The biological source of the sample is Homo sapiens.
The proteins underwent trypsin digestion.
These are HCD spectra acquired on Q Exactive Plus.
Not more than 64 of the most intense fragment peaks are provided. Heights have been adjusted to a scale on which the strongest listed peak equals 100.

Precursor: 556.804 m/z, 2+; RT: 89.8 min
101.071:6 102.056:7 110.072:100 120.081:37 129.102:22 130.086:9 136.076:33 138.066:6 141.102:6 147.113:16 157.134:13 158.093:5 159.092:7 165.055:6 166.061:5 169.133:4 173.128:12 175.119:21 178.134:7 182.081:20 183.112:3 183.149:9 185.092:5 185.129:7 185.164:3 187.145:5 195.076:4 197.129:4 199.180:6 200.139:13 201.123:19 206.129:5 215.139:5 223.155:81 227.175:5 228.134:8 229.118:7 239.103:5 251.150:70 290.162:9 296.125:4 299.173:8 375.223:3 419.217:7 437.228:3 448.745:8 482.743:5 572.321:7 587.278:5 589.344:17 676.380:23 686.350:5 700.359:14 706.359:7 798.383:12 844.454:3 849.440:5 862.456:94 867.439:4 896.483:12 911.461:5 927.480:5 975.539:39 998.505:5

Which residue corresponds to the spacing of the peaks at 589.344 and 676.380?
Observed difference: 87.036. Matching residue: serine (S). Residue mass: 87.032.

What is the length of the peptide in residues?
9 residues.

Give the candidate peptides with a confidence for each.
1. HLWSPFGLR - firm, 99%

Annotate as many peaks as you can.
imm. H = 110.072; y7 = 862.456; a2 = 223.155; b2 = 251.150; y8 = 975.539; imm. F = 120.081; y6 = 676.380; y1 = 175.119; y5 = 589.344; y5-NH3 = 572.321; b3-H2O = 419.217; imm. W = 159.092; SP internal = 185.092; y1-NH3 = 158.093; b3 = 437.228; y7-H2O = 844.454